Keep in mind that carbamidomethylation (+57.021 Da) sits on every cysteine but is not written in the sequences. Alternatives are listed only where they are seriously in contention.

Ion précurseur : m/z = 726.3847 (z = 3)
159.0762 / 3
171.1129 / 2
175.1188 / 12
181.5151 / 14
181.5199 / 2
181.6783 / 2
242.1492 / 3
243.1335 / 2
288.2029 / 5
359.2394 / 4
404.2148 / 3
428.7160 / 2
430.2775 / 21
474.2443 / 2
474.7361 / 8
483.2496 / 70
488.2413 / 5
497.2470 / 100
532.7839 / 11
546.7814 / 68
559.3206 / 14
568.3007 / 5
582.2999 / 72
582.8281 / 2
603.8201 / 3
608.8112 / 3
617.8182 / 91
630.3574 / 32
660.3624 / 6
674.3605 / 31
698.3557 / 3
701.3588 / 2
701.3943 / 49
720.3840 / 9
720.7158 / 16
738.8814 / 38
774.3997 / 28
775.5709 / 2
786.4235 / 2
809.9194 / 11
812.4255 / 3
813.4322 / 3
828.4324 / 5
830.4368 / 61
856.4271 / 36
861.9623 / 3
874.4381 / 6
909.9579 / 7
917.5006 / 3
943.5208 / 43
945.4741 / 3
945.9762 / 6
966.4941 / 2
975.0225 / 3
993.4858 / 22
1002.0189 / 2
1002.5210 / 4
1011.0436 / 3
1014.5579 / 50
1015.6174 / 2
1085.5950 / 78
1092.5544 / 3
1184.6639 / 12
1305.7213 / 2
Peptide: SAANLRNEHVAALEAAEAALR [firm]
Mods: none; Calculated monoisotopic mass: 2176.1349 Da; Precursor mass error: -1.2 ppm; Matched intensity: 86%; Bond coverage: 15 of 20; Species: Chlamydomonas reinhardtii
Interpreted peaks:
159.0762 / 3 "b2"
171.1129 / 2 "VA internal"
175.1188 / 12 "y1"
181.5151 / 14 "?"
181.5199 / 2 "?"
181.6783 / 2 "?"
242.1492 / 3 "VAA internal"
243.1335 / 2 "LE internal"
288.2029 / 5 "y2"
359.2394 / 4 "y3"
404.2148 / 3 "?"
428.7160 / 2 "b8++"
430.2775 / 21 "y4"
474.2443 / 2 "?"
474.7361 / 8 "?"
483.2496 / 70 "?"
488.2413 / 5 "b9-H2O++"
497.2470 / 100 "b9++"
532.7839 / 11 "?"
546.7814 / 68 "b10++"
559.3206 / 14 "y5"
568.3007 / 5 "?"
582.2999 / 72 "b11++"
582.8281 / 2 "?"
603.8201 / 3 "?"
608.8112 / 3 "b12-H2O++"
617.8182 / 91 "b12++"
630.3574 / 32 "y6"
660.3624 / 6 "?"
674.3605 / 31 "b13++"
698.3557 / 3 "?"
701.3588 / 2 "?"
701.3943 / 49 "y7"
720.3840 / 9 "precursor-H2O+++"
720.7158 / 16 "precursor-NH3+++"
738.8814 / 38 "b14++"
774.3997 / 28 "b15++"
775.5709 / 2 "?"
786.4235 / 2 "?"
809.9194 / 11 "b16++"
812.4255 / 3 "y8-H2O"
813.4322 / 3 "?"
828.4324 / 5 "a8"
830.4368 / 61 "y8"
856.4271 / 36 "b8"
861.9623 / 3 "?"
874.4381 / 6 "b17++"
909.9579 / 7 "b18++"
917.5006 / 3 "y17++"
943.5208 / 43 "y9"
945.4741 / 3 "b19++"
945.9762 / 6 "b19++ isotope"
966.4941 / 2 "?"
975.0225 / 3 "?"
993.4858 / 22 "b9"
1002.0189 / 2 "b20++"
1002.5210 / 4 "b20++ isotope"
1011.0436 / 3 "?"
1014.5579 / 50 "y10"
1015.6174 / 2 "?"
1085.5950 / 78 "y11"
1092.5544 / 3 "b10"
1184.6639 / 12 "y12"
1305.7213 / 2 "?"

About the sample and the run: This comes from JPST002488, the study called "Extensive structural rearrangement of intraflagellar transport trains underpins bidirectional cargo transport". Sample source (organism): Chlamydomonas reinhardtii. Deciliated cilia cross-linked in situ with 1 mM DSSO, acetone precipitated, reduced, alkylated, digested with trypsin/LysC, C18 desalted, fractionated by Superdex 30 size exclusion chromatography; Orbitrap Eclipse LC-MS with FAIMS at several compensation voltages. Peptides were produced with trypsin as the protease. MS/MS acquired on Orbitrap Eclipse.